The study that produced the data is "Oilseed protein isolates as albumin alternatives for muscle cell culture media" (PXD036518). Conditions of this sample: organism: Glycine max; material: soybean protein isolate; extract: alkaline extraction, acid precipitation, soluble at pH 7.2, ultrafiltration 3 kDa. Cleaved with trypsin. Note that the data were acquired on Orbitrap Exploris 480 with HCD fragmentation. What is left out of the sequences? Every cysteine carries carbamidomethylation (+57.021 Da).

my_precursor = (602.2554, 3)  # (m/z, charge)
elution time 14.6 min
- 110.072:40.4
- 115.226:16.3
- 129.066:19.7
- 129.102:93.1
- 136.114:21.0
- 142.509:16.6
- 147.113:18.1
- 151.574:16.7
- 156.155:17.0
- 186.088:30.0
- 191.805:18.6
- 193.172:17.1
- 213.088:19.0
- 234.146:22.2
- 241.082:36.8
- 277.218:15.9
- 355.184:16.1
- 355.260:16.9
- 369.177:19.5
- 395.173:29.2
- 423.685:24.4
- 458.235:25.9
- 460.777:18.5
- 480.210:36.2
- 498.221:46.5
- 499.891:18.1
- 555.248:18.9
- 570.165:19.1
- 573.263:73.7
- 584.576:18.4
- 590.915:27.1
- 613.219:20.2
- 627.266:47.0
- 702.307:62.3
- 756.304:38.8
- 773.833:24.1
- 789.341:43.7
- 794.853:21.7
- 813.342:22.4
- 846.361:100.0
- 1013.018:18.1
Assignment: EEKEEEGQGSEDSHSK, probability 99%
Mods: none; Molecular formula: C70H109N21O35; Precursor mass error: +2.7 ppm; Matched intensity: 65%; Bonds covered: 8 of 15; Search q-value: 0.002; Source protein: Cupin type-1 domain-containing protein (GLYMA_10G246500, A0A0R0HYM3); Protein's organism: Glycine max; Neutral mass: 1803.744 Da; Residues the ladder does not order: K3-Q8, S13-H14
Peak identities:
846.361	y8
129.102	y1-H2O
573.263	y5
702.307	y6
627.266	b5-H2O
498.221	b4-H2O
789.341	y7
110.072	imm H
756.304	b6-H2O
241.082	b2-H2O
186.088	internal GQ
395.173	y7²⁺
458.235	y4
423.685	y8²⁺
773.833	y14²⁺
234.146	y2
369.177	b3-H2O
555.248	y5-H2O
147.113	y1